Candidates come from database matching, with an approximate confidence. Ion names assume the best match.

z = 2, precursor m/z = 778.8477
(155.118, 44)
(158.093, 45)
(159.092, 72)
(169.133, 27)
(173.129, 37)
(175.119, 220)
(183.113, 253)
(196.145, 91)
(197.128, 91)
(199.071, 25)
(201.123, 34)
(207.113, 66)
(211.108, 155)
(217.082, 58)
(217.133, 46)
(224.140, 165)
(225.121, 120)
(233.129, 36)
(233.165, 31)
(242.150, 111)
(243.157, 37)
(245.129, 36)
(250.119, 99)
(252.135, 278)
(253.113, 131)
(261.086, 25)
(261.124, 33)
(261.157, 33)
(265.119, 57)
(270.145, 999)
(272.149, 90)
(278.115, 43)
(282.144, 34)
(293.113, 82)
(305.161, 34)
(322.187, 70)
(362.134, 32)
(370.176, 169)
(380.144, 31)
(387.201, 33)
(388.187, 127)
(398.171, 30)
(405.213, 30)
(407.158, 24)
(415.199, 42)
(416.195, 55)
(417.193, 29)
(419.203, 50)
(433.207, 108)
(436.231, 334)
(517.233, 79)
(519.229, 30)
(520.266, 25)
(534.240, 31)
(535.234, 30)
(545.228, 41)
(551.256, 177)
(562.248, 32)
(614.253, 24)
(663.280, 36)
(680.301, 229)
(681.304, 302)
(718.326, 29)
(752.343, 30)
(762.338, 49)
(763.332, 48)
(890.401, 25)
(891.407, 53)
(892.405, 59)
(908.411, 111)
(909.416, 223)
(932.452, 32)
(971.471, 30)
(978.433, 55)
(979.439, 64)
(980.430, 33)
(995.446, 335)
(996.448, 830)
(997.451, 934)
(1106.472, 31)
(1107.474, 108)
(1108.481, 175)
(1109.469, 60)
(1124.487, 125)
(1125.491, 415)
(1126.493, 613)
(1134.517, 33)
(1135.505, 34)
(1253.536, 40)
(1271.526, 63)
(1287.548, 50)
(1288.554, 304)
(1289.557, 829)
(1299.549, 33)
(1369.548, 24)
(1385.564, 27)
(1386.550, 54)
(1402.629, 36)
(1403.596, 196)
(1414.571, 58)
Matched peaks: 175.12 y1, 322.19 y2, 436.23 y3, 551.26 y4, 680.30 y5, 908.41 y7, 995.45 y8, 1124.49 y9, 1287.55 y10, 270.15 b2, 433.21 b3, 562.25 b4, 158.09 y1-NH3, 305.16 y2-NH3, 419.20 y3-NH3, 663.28 y5-NH3, 762.34 y6-NH3, 890.40 y7-H2O, 1106.47 y9-H2O, 252.14 b2-H2O, 415.20 b3-H2O, 545.23 b4-NH3, 242.15 a2, 405.21 a3, 362.13 internal YES-H2O, 380.14 internal YES, 407.16 internal NYE
Top hit: [Acetyl]-LNYESEVEDNFR
Confidence in the match: 0.70

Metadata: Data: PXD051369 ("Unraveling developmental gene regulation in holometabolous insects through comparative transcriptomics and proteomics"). Material from Bombyx mori was analysed. Digestion protease: trypsin. Acquisition details: instrument Orbitrap Exploris 480, fragmentation HCD.